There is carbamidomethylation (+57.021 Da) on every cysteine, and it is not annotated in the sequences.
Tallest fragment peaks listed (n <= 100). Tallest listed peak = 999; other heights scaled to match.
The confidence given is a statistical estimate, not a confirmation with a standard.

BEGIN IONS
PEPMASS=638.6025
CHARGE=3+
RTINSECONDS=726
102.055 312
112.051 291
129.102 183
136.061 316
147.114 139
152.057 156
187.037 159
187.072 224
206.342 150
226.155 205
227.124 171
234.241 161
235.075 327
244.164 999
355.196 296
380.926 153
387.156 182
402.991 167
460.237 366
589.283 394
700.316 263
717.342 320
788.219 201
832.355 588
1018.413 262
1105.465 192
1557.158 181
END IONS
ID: M[+15.9949]SEKETSSGEDQESEPK (almost certain, 99%)
Mass error: +0.7 ppm; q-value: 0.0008; Protein's organism: Homo sapiens
Peak labels: {"102.055": "immonium E", "129.102": "y1-H2O", "147.114": "y1", "187.072": "internal GE", "226.155": "y2-H2O", "235.075": "b2", "244.164": "y2", "355.196": "y3-H2O", "460.237": "y4", "589.283": "y5", "700.316": "y6-NH3", "717.342": "y6", "832.355": "y7", "1018.413": "y9", "1105.465": "y10"}

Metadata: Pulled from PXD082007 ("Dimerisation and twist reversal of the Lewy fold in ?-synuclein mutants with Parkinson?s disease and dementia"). The sample analysed here came from Homo sapiens. Recorded for this sample: material: brain; extract: sarkosyl-insoluble fraction; method: label-free LC-MS/MS, Q Exactive Plus. Digestion enzyme: trypsin. These are HCD spectra.